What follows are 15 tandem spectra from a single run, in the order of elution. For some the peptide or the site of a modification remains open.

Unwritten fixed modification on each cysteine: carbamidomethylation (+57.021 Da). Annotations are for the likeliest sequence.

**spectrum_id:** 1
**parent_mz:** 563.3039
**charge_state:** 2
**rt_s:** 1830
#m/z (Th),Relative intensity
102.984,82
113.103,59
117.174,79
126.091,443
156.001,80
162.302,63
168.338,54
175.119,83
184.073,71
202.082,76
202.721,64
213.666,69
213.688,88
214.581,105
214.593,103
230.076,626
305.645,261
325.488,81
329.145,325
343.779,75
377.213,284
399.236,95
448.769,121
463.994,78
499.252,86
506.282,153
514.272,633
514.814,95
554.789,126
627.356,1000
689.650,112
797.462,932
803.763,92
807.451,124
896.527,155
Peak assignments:
y1: 175.119
y3: 377.213
y4: 514.272
y5: 627.356
y6: 797.462
y6^2: 399.236
y7: 896.527
y7^2: 448.769
y8^2: 506.282
b2: 230.076
b3: 329.145
b4: 499.252
a2: 202.082
p-NH3^2: 554.789
Imm-K(ac)-NH3: 126.091
Possible identities:
* NDVK[+42.0106]LHTTR (0.99)
Molecular formula: C47H80N16O16
Precursor neutral mass: 1124.593 Da
Order not fixed by the main ion series: none

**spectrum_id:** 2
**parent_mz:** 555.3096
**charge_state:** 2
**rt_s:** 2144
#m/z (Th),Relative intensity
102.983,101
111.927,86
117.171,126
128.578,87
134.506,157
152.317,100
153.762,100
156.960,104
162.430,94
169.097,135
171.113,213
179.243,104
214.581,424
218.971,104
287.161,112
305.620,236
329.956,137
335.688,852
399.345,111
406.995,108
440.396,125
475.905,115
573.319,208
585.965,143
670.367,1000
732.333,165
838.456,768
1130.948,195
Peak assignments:
y4: 573.319
y5: 670.367
y5^2: 335.688
y7: 838.456
b2: 171.113
internal PA: 169.097
Possible identities:
* AVTPAPPMK[+42.0106]R (0.90)
Molecular formula: C49H84N14O13S
Precursor neutral mass: 1108.605 Da
Order not fixed by the main ion series: A1-V2, P4-A5, P7-R10

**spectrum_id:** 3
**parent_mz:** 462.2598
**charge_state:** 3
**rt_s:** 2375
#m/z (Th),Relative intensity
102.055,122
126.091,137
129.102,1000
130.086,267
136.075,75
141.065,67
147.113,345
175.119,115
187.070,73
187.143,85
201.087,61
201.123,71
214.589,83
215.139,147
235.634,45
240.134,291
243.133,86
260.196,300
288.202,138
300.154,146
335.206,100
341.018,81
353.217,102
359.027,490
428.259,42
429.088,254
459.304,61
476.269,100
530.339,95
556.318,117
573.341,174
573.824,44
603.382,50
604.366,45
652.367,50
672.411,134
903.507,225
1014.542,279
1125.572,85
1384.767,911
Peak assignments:
y1: 147.113
y2: 260.196
y4: 476.269
y5: 604.366
y7: 903.507
b2: 240.134
b3: 353.217
b5: 652.367
b9: 1125.572
y1-H2O: 129.102
y1-NH3: 130.086
y8-H2O: 1014.542
b3-H2O: 335.206
p: 1384.767
Imm-E: 102.055
Imm-K(ac)-NH3: 126.091
Possible identities:
* [-17.0265]-QKLEK[+42.0106]EKSELK (0.98)
Molecular formula: C61H105N15O21
Precursor neutral mass: 1383.758 Da
Order not fixed by the main ion series: Q1-K2, S8-E9

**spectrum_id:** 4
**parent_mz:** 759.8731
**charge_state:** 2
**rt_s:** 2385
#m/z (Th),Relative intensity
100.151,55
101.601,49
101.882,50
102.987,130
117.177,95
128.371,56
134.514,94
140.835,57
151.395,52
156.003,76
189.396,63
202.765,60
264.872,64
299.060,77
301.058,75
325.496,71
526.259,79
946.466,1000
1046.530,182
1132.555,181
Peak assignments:
y4: 526.259
y7: 946.466
y9: 1132.555
Possible identities:
* IGDTSVSYK[+42.0106]YTSR (0.90)
Molecular formula: C66H103N17O24
Precursor neutral mass: 1517.732 Da
Order not fixed by the main ion series: I1-T4, S5-V6, S7-K9, Y10-R13

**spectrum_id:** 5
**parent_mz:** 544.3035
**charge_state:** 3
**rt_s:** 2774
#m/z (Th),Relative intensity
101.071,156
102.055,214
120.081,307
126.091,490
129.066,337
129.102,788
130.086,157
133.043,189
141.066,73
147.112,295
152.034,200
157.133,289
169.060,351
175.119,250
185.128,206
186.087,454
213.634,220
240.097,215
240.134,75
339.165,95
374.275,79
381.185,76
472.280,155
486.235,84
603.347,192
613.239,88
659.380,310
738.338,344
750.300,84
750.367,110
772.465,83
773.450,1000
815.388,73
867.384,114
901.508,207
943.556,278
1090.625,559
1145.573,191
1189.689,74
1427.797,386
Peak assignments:
y1: 147.112
y3: 374.275
y5: 603.347
y7: 773.450
y8: 943.556
y8^2: 472.280
y9: 1090.625
y10: 1189.689
y11^2: 659.380
b2: 186.087
y1-H2O: 129.102
y1-NH3: 130.086
y12-H2O: 1427.797
b2-NH3: 169.060
Imm-Q: 101.071
Imm-F: 120.081
Imm-K(ac)-NH3: 126.091
Possible identities:
* GQQQVFK[+42.0106]GLNDKVK (0.90)
Molecular formula: C72H119N21O22
Precursor neutral mass: 1629.889 Da
Order not fixed by the main ion series: G1-Q2, G8-L9, N10-D11, K12-V13

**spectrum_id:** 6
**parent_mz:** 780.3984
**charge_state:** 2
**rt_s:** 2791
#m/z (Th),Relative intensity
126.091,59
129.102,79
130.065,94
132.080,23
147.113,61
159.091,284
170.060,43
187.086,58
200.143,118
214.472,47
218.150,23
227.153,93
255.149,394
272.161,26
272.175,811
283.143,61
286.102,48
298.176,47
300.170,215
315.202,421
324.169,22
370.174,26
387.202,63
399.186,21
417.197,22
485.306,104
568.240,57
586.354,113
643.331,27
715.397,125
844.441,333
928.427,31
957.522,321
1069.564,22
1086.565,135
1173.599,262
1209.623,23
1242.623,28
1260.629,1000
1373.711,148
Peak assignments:
y1: 147.113
y2: 218.150
y3: 315.202
y4: 485.306
y5: 586.354
y6: 715.397
y7: 844.441
y8: 957.522
y9: 1086.565
y10: 1173.599
y11: 1260.629
y12: 1373.711
b2: 300.170
b3: 387.202
y1-H2O: 129.102
y3-NH3: 298.176
y11-H2O: 1242.623
a2: 272.175
internal TK[+42.0106]: 272.161
internal LSSE: 417.197
Imm-K(ac)-NH3: 126.091
Imm-W: 159.091
Possible identities:
* WLSSEIEETK[+42.0106]PAK (0.99)
Molecular formula: C70H110N16O24
Precursor neutral mass: 1558.782 Da
Order not fixed by the main ion series: none

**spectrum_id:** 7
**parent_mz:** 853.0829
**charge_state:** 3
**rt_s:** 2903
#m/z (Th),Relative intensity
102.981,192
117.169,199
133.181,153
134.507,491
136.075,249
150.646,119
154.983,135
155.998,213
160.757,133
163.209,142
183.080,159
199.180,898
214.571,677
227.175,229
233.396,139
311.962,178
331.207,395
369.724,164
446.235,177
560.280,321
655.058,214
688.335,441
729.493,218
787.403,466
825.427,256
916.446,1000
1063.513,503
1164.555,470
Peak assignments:
y3: 331.207
y4: 446.235
y5: 560.280
y6: 688.335
y7: 787.403
y8: 916.446
y9: 1063.513
y10: 1164.555
b2: 227.175
a2: 199.180
Imm-Y: 136.075
Possible identities:
* IISTEKK[+42.0106]DSGEYTFEVQNDVGR (0.50)
* IISTEK[+42.0106]KDSGEYTFEVQNDVGR (0.40)
Localization is not certain.
Precursor neutral mass: 2556.227 Da

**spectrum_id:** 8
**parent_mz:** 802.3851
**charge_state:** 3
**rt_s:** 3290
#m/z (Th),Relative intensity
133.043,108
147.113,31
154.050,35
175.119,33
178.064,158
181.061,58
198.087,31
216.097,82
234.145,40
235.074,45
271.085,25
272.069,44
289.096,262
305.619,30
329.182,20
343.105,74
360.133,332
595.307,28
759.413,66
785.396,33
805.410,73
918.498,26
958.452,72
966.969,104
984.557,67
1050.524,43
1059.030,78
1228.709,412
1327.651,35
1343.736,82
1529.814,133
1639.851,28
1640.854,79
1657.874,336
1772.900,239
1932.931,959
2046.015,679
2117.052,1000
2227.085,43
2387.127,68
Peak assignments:
y1: 175.119
y10: 1228.709
y11: 1343.736
y12: 1529.814
y13: 1657.874
y14: 1772.900
y15: 1932.931
y15^2: 966.969
y16: 2046.015
y17: 2117.052
y17^2: 1059.030
b2: 289.096
b3: 360.133
y8-NH3: 984.557
y13-H2O: 1639.851
y13-NH3: 1640.854
y15-NH3^2: 958.452
y17-NH3^2: 1050.524
y18-H2O: 2227.085
b2-H2O: 271.085
b2-NH3: 272.069
b3-NH3: 343.105
a1: 133.043
Possible identities:
* CQAICDQWDNLGTLTQK[+42.0106]RR (0.99)
Molecular formula: C99H161N33O33S2
Precursor neutral mass: 2404.133 Da
Order not fixed by the main ion series: C1-Q2, N10-R18

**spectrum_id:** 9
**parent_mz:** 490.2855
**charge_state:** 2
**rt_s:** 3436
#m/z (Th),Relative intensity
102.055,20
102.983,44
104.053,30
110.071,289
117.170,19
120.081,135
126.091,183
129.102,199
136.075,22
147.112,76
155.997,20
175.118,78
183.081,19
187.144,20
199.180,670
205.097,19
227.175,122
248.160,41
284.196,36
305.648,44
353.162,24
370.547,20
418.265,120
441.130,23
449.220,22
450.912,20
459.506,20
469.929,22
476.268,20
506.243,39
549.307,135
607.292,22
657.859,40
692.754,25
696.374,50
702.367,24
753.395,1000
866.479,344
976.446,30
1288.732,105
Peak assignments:
y1: 147.112
y2: 248.160
y3: 418.265
y4: 549.307
y5: 696.374
y6: 753.395
y7: 866.479
b2: 227.175
b3: 284.196
y1-H2O: 129.102
a2: 199.180
internal GF: 205.097
internal FMK[+42.0106]: 449.220
internal GFMK[+42.0106]: 506.243
Imm-M: 104.053
Imm-F: 120.081
Imm-K(ac)-NH3: 126.091
Possible identities:
* ILGFMK[+42.0106]TK (0.99)
Molecular formula: C46H78N10O11S
Precursor neutral mass: 978.556 Da
Order not fixed by the main ion series: none

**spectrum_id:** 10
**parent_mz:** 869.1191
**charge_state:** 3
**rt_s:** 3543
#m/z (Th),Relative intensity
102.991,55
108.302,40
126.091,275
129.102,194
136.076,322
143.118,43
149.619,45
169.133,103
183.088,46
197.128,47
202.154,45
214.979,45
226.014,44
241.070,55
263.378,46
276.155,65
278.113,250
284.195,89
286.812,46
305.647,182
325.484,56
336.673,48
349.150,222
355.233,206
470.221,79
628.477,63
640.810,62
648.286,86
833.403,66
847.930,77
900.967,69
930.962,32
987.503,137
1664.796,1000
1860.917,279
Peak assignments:
y2: 276.155
y5: 648.286
y14: 1664.796
y16: 1860.917
y16^2: 930.962
y17^2: 987.503
b2: 278.113
b3: 349.150
y1-H2O: 129.102
internal PV-CO: 169.133
internal PV: 197.128
internal LK[+42.0106]: 284.195
internal ALK[+42.0106]: 355.233
internal PEDK: 470.221
Imm-K(ac)-NH3: 126.091
Imm-Y: 136.076
Imm-K(ac): 143.118
Possible identities:
* YNALK[+42.0106]IPVPEDKYTALVDQEEK (0.90)
Molecular formula: C118H185N27O39
Precursor neutral mass: 2604.335 Da
Order not fixed by the main ion series: Y1-N2, L4-K5, P7-V8, P9-V17, D18-E20, E21-K22

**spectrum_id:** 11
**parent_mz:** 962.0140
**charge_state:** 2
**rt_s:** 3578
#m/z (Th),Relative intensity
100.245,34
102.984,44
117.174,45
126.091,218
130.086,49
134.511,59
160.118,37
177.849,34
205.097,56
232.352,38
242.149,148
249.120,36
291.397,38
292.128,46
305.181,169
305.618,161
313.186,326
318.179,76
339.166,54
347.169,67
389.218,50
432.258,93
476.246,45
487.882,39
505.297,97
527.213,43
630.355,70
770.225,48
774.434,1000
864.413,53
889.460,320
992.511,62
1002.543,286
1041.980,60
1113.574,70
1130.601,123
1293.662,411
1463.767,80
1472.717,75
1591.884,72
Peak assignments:
y3: 305.181
y5: 505.297
y8: 774.434
y9: 889.460
y10: 1002.543
y11: 1130.601
y12: 1293.662
y13: 1463.767
b2: 205.097
b3: 318.179
b4: 389.218
b6: 630.355
y1-NH3: 130.086
y11-NH3: 1113.574
internal AK[+42.0106]: 242.149
internal YQ: 292.128
internal AAK[+42.0106]: 313.186
internal AAK[+42.0106]Y: 476.246
Imm-K(ac)-NH3: 126.091
Possible identities:
* FGIAAK[+42.0106]YQLDPTASISAK (0.99)
Molecular formula: C88H139N21O27
Precursor neutral mass: 1922.013 Da
Order not fixed by the main ion series: F1-G2, P11-A13, S14-I15, S16-K18

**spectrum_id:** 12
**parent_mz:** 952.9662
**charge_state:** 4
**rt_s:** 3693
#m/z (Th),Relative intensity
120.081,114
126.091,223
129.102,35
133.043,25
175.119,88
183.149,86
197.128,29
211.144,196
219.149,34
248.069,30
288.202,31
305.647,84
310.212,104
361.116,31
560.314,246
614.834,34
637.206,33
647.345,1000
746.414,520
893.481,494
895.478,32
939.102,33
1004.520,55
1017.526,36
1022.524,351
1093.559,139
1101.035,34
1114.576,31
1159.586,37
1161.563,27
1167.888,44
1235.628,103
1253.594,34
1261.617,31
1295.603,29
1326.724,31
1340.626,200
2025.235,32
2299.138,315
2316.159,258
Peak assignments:
y1: 175.119
y2: 288.202
y5: 560.314
y6: 647.345
y7: 746.414
y8: 893.481
y9: 1022.524
y10: 1093.559
y11: 1253.594
y12: 1340.626
b2: 211.144
b3: 310.212
b10: 1114.576
b12: 1326.724
b20: 2299.138
y9-H2O: 1004.520
a2: 183.149
internal PV: 197.128
internal SC: 248.069
internal CAE: 361.116
Imm-F: 120.081
Imm-K(ac)-NH3: 126.091
Imm-C(cam): 133.043
Possible identities:
* IPVPEDKYTALVDQEEKEDVK[+42.0106]SCAEFVSGSQLR (0.60)
* IPVPEDKYTALVDQEEK[+42.0106]EDVKSCAEFVSGSQLR (0.30)
Localization is not certain.
Precursor neutral mass: 3807.836 Da

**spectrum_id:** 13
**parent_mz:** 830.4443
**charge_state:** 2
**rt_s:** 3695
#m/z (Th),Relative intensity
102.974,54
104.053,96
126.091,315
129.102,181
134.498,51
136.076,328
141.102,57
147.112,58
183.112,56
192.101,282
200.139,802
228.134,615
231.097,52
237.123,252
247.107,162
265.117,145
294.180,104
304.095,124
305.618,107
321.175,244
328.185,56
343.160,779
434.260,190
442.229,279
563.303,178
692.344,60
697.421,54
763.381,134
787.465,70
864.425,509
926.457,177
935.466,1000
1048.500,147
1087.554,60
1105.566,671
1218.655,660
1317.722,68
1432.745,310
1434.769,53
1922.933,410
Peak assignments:
y1: 147.112
y3: 321.175
y4: 434.260
y5: 563.303
y6: 692.344
y7: 763.381
y8: 864.425
y9: 935.466
y10: 1105.566
y11: 1218.655
y12: 1317.722
y13: 1432.745
b2: 228.134
b3: 343.160
b4: 442.229
y1-H2O: 129.102
y10-H2O: 1087.554
a2: 200.139
internal IDV: 328.185
Imm-K(ac)-NH3: 126.091
Possible identities:
* NIDVLK[+42.0106]ATAEEISSK (0.99)
Molecular formula: C71H122N18O27
Precursor neutral mass: 1658.874 Da
Order not fixed by the main ion series: N1-I2

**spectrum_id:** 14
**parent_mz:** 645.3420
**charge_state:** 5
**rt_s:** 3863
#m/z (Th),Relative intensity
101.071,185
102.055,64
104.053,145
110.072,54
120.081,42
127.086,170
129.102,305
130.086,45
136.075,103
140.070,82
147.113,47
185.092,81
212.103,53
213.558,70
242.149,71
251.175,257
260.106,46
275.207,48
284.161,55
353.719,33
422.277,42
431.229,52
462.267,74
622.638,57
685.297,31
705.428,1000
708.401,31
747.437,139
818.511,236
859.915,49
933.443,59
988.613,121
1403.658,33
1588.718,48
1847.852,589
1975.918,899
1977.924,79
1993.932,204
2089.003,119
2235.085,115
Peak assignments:
y1: 147.113
y2: 275.207
y3: 422.277
y6: 705.428
y7: 818.511
y8: 988.613
b16^2: 933.443
b16^3: 622.638
b17: 1993.932
b19: 2235.085
y1-H2O: 129.102
y1-NH3: 130.086
b2-H2O: 212.103
b6-H2O: 685.297
b12-H2O: 1403.658
b15-H2O^2: 859.915
b16-H2O: 1847.852
b17-H2O: 1975.918
b18-H2O: 2089.003
a1: 101.071
internal PS: 185.092
internal QL: 242.149
internal MQ: 260.106
internal PSV: 284.161
internal PSVF: 431.229
Imm-E: 102.055
Imm-M: 104.053
Imm-H: 110.072
Imm-F: 120.081
Possible identities:
* QTMQVDEHARPQTTLEQLQK[+42.0106]LPSVFKK (0.90)
Molecular formula: C141H232N40O44S
Precursor neutral mass: 3221.674 Da
Order not fixed by the main ion series: Q1-E16, L18-Q19, P22-V24

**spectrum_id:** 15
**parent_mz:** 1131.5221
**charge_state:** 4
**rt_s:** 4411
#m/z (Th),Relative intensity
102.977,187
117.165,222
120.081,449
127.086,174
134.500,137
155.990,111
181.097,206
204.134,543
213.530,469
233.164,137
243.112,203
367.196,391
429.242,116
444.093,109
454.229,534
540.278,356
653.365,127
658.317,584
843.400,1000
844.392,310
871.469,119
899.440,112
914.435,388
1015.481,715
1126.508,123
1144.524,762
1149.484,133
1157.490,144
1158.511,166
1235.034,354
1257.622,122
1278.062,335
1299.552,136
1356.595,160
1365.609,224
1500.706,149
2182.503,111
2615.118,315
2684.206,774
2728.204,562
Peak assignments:
y2: 204.134
y3: 367.196
y4: 454.229
y6: 658.317
y8: 843.400
y9: 914.435
y10: 1015.481
y11: 1144.524
y11-H2O: 1126.508
a2: 233.164
internal PTVGGQ: 540.278
Imm-F: 120.081
Possible identities:
* FIYENHPDVFSDSSMDHFQK[+42.0106]FLPTVGGQLETAGQGFSYGK (0.55)
* none of these (0.45)
Precursor neutral mass: 4522.059 Da

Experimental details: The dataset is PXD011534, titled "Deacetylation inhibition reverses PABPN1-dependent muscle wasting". Source species: Mus musculus. The study asks how reduced PABPN1 levels cause muscle wasting by comparing proteome and acetylome of mouse muscles expressing shRNA against PABPN1 with control muscles. Acetylated peptides were enriched with anti-acetyl-lysine beads and analysed alongside total proteomes. Sample details: genotype: PABPN1 knockdown (shRNA); extract: acetyl-lysine peptide enrichment. Proteins were cut into peptides with trypsin. The experiment used Q Exactive as its mass spectrometer.